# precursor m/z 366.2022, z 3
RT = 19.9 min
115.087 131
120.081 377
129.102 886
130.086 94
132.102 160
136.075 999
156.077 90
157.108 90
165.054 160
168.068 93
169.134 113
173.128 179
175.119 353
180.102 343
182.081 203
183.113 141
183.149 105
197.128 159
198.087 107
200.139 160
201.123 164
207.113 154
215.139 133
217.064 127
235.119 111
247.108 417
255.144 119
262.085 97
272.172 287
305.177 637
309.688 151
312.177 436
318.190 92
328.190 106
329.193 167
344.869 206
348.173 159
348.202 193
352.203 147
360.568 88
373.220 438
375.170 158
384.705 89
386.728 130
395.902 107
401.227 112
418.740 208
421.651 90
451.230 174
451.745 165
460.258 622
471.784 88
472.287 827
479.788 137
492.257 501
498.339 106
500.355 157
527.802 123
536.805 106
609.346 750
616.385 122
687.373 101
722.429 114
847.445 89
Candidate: LM[Oxidation]NIHVTPR
ID confidence: 0.99
Alternative assignments: -
Molecular formula: C47H81N15O13S | Explained intensity: 38% | Bonds covered: 8 of 8
Annotation: 472.29 [y4] | 609.35 [y5] | 305.18 [y5^2] | 460.26 [y8-CH4SO^2] | 492.26 [y8^2] | 373.22 [y3] | 175.12 [y1] | 272.17 [y2] | 418.74 [y7^2] | 344.87 [parent-CH4SO^3] | 197.13 [b2-CH4SO] | 375.17 [b3] | 255.14 [y2-NH3] | 722.43 [y6] | 157.11 [y1-H2O]

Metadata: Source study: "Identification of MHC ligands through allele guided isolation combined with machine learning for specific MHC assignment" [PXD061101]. The sample analysed here came from Homo sapiens. Conditions of this sample: strain: LP-1; material: cell line MHC class I immunopeptides; extract: 35% acetonitrile C18 elution. Prep note: protease digestion skipped. Spectra were acquired by HCD fragmentation; the instrument was Q Exactive.